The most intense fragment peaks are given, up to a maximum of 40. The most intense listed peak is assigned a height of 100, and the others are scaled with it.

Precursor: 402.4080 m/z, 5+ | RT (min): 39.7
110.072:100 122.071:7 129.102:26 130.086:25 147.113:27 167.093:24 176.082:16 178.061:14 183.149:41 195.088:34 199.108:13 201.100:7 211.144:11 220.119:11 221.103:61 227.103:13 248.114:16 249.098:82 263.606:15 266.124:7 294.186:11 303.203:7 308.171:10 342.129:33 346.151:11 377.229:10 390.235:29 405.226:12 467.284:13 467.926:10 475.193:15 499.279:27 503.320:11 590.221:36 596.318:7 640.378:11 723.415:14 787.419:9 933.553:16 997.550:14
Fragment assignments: y(1) = 147.11, y(3) = 303.20, y(4) = 390.24, y(5) = 503.32, y(6) = 640.38, y(7) = 787.42, y(9) = 997.55, y(9)^2 = 499.28, y(11)^2 = 596.32, y(13)^3 = 467.93, b(2) = 266.12, y(1)-H2O = 129.10, y(1)-NH3 = 130.09, y(7)-CH4SO = 723.42, y(9)-CH4SO = 933.55, b(2)-H2O = 248.11, b(2)-NH3 = 249.10, b(3)-NH3 = 346.15, b(4)-NH3 = 475.19, b(5)-NH3 = 590.22, GH-CO internal = 167.09, PI-CO internal = 183.15, GH internal = 195.09, PE-CO internal = 199.11, PI internal = 211.14, PE internal = 227.10, IGH internal = 308.17, PED internal = 342.13, PIGH internal = 405.23, imm(H) = 110.07
Best match: QHPEDPIGHPIM[+15.9949]HLSGVK
Confidence: 0.99
Close rivals: none
PTMs: oxidation on M12
Elemental formula: C88H138N26O26S
Protein: Aldehyde oxidase (AOX1, Q06278)
Position in protein: 574-591
Neutral mass: 2007.004 Da
Order taken from the database: Q1-H2, P3-D5, P6-I7, G8-H9, P10-I11, G16-V17

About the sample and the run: This sample is of Homo sapiens origin. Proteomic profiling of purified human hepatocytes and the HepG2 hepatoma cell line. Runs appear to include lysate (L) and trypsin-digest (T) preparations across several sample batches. Recorded for this sample: method: Q Exactive, LC-MS/MS. Protein digestion was performed with trypsin. Fragmentation | HCD.